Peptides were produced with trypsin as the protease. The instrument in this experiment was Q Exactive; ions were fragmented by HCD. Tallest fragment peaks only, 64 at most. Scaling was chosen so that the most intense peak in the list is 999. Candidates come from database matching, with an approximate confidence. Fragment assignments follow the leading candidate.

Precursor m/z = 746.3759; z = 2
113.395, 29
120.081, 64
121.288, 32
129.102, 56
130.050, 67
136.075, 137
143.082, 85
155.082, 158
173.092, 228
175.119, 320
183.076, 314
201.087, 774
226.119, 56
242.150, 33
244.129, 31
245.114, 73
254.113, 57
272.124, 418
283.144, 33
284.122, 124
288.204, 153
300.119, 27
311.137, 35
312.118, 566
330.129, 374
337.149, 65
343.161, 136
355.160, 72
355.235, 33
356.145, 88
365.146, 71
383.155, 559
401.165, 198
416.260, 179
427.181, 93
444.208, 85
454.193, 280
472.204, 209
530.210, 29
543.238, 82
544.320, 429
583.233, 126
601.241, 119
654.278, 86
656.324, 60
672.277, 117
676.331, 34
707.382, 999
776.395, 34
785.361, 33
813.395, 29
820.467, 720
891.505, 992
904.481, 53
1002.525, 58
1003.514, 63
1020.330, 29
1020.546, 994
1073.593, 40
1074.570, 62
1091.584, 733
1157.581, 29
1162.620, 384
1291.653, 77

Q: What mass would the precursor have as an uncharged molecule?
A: A neutral mass of 1490.737 Da follows from (m/z − 1.00728) × 2.

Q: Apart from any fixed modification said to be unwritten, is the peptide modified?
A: No.

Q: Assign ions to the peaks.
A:
175.119: y1 +R
288.204: y2 +I
416.260: y3 +Q
544.320: y4 +Q
707.382: y5 +Y
820.467: y6 +L
891.505: y7 +A
1020.546: y8 +E
1091.584: y9 +A
1162.620: y10 +A
1291.653: y11 +E
201.087: b2 +EA
330.129: b3 +E
401.165: b4 +A
472.204: b5 +A
601.241: b6 +E
672.277: b7 +A
785.361: b8 +L
1002.525: y8-H2O
1003.514: y8-NH3
183.076: b2-H2O
312.118: b3-H2O
383.155: b4-H2O
454.193: b5-H2O
583.233: b6-H2O
654.278: b7-H2O
173.092: a2
444.208: a5
143.082: internal AA
242.150: internal QI
254.113: internal AEA-H2O
272.124: internal AEA
343.161: internal AEAA
136.075: immonium Y

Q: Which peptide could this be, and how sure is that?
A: {"EAEAAEALYQQIR": "confident"}

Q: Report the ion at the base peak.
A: Assignment for m/z 707.382: y5, i.e. the last 5 residues (YQQIR), charge 1+.

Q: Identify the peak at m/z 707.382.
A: That's y5 at m/z 707.382, in other words the last 5 residues (YQQIR), charge 1+.

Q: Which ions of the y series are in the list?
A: y1, y2, y3, y4, y5, y6, y7, y8, y9, y10 and y11.